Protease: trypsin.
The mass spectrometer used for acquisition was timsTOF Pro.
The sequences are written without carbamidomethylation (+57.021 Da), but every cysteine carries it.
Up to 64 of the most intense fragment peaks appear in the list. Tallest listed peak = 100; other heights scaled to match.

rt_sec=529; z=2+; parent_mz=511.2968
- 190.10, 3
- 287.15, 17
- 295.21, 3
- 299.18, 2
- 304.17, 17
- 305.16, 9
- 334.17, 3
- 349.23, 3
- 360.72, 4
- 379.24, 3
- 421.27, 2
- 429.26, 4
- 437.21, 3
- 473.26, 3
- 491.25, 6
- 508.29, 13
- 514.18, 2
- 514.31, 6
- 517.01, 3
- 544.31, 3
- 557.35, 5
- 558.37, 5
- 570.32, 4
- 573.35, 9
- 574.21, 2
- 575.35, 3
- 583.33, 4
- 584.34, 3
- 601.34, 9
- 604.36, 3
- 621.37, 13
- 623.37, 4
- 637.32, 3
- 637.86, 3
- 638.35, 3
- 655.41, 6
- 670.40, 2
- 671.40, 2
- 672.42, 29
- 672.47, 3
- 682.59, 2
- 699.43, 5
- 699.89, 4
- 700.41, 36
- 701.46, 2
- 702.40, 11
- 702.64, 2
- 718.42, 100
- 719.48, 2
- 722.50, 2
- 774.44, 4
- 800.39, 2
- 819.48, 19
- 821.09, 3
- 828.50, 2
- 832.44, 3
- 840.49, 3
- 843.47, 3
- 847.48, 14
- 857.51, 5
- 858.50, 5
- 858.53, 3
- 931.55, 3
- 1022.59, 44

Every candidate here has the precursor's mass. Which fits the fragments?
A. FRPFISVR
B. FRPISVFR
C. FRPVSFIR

Candidate B, FRPISVFR.

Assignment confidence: 99%
Labelled peaks: 718.42 is y6, 700.41 is b6, 819.48 is a7, 304.17 is b2, 287.15 is b2-NH3, 847.48 is b7, 508.29 is y4, 621.37 is y5, 573.35 is a5, 601.34 is b5, 305.16 is y2-NH3, 491.25 is y4-NH3, 514.31 is b4, 583.33 is b5-H2O, 334.17 is int SVF, 544.31 is int PISVF